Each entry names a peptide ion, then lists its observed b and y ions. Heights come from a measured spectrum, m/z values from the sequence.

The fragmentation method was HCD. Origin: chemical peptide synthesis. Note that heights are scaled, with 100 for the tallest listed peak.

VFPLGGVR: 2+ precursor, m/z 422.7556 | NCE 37
175.119 20 y1
247.144 5 b2
299.687 21 y6^2
331.209 2 y3
388.230 88 y4
501.314 78 y5
598.367 100 y6
745.436 2 y7

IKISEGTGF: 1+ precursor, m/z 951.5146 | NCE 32
166.086 8 y1
223.108 31 y2
242.186 100 b2
324.155 26 y3
355.270 76 b3
381.177 30 y4
442.302 34 b4
510.219 16 y5
571.345 54 b5
597.251 58 y6
628.366 29 b6
710.336 35 y7
729.414 40 b7
786.436 28 b8
838.430 48 y8

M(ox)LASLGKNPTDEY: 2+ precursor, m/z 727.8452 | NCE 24
182.081 74 y1
261.127 100 b2
311.124 9 y2
332.164 81 b3
419.196 23 b4
426.151 7 y3
532.280 16 b5
572.787 28 b11^2
589.301 5 b6
624.251 47 y5
637.308 74 b12^2
717.396 9 b7
738.294 14 y6
831.439 35 b8
866.389 7 y7
923.411 65 y8
1029.540 16 b10
1036.495 16 y9
1123.527 70 y10
1144.567 23 b11
1194.564 53 y11
1273.609 19 b12

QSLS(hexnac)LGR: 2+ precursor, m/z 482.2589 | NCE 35
175.119 100 y1
216.098 59 b2
232.140 69 y2
329.182 36 b3
345.224 57 y3
635.336 19 y4
748.420 39 y5
835.452 19 y6

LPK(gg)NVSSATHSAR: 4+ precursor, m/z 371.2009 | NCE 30
175.119 24 y1
211.144 7 b2
235.627 63 y4^2
246.156 13 y2
286.151 46 y5^2
321.670 38 y6^2
333.188 92 y3
365.186 69 y7^2
408.702 82 y8^2
453.282 11 b3
456.904 9 y12^3
458.236 10 y9^2
470.247 100 y4
515.257 12 y10^2
567.325 17 b4
571.295 77 y5
642.332 36 y6
729.364 25 y7
816.396 36 y8
915.464 7 y9
1029.507 10 y10

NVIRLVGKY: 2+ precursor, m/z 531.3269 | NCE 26
182.081 28 y1
214.119 53 b2
310.176 18 y2
327.203 6 b3
367.198 34 y3
376.742 1 b7^2
424.771 14 y7^2
440.790 24 b8^2
466.266 7 y4
474.305 10 y8^2
483.304 9 b4
579.350 6 y5
596.388 16 b5
695.456 100 b6
735.451 24 y6
752.478 54 b7
848.535 71 y7
880.573 33 b8

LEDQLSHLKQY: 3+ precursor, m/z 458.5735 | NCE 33
182.081 85 y1
243.134 94 b2
310.140 65 y2
344.692 19 y5^2
358.161 13 b3
388.208 17 y6^2
438.235 93 y3
444.751 19 y7^2
486.219 22 b4
508.780 17 y8^2
551.319 41 y4
566.293 67 y9^2
599.304 13 b5
630.815 56 y10^2
688.378 59 y5
775.410 100 y6
823.394 50 b7
888.494 65 y7
1016.552 7 y8
1131.579 4 y9

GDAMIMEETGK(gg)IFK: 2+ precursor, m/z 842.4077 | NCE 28
147.113 10 y1
244.093 31 b3
294.181 12 y2
375.133 37 b4
407.265 8 y3
488.217 22 b5
598.803 5 y9^2
619.258 8 b6
706.425 14 y5
720.865 8 y11^2
748.300 5 b7
756.383 6 y12^2
807.472 12 y6
936.515 26 y7
1065.557 42 y8
1196.598 100 y9
1309.682 31 y10

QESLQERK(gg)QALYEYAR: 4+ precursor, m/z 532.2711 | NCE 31
175.119 13 y1
205.113 2 y3^2
246.156 14 y2
258.108 7 b2
345.140 1 b3
351.166 10 y5^2
409.219 62 y3
419.219 1 y9^3
458.225 3 b4
514.267 2 y11^3
538.262 78 y4
556.953 2 y12^3
557.286 5 b8^2
594.648 2 y13^3
621.315 1 b9^2
623.659 3 y14^3
628.325 2 y9^2
656.834 1 b10^2
666.673 2 y15^3
701.325 100 y5
706.376 3 y10^2
713.376 2 b11^2
770.897 8 y11^2
814.409 15 y6
834.926 9 y12^2
871.427 2 b7
885.446 6 y7
891.468 1 y13^2
1013.505 1 y8

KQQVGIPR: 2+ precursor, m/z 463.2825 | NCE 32
175.119 6 y1
257.161 11 b2
272.172 28 y2
385.219 4 b3
385.256 2 y3
399.235 2 y7^2
442.277 47 y4
484.288 3 b4
541.346 41 y5
654.393 5 b6
669.404 100 y6
797.463 66 y7